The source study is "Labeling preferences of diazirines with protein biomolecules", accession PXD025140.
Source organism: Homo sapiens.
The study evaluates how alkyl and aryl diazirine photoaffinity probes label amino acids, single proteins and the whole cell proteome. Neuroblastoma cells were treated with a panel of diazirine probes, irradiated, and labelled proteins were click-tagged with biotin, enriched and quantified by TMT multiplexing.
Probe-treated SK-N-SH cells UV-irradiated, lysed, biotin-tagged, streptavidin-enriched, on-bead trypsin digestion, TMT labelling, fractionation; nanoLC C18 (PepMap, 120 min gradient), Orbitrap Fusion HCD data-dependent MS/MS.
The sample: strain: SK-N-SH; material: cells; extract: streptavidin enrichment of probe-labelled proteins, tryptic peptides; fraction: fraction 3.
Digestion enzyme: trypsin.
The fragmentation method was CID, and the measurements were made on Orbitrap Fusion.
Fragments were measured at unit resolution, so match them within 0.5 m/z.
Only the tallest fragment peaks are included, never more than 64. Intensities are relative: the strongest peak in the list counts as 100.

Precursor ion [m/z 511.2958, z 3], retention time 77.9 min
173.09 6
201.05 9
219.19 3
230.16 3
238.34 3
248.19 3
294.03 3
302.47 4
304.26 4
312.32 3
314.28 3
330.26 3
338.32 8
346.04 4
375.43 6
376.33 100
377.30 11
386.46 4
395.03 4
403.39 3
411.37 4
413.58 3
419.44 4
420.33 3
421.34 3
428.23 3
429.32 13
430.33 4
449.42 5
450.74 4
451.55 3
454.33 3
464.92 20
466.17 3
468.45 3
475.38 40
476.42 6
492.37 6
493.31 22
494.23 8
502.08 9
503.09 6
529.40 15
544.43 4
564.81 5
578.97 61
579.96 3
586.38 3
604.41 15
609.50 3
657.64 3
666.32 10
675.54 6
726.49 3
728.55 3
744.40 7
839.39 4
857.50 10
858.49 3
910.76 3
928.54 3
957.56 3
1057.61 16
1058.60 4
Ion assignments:
ion	m/z
y1 +K[+229.1629]	376.33
y2 +V	475.38
y3 +E	604.41
b7	928.54
b7^2	464.92
b8 +E	1057.61
b8^2	529.40
b9^2 +V	578.97
y1 iso1	377.30
y2 iso1	476.42
Leading candidate: [+229.1629]-DENAGVLEVK[+229.1629]
Estimated confidence: 55%
Precursor neutral mass: 1530.866 Da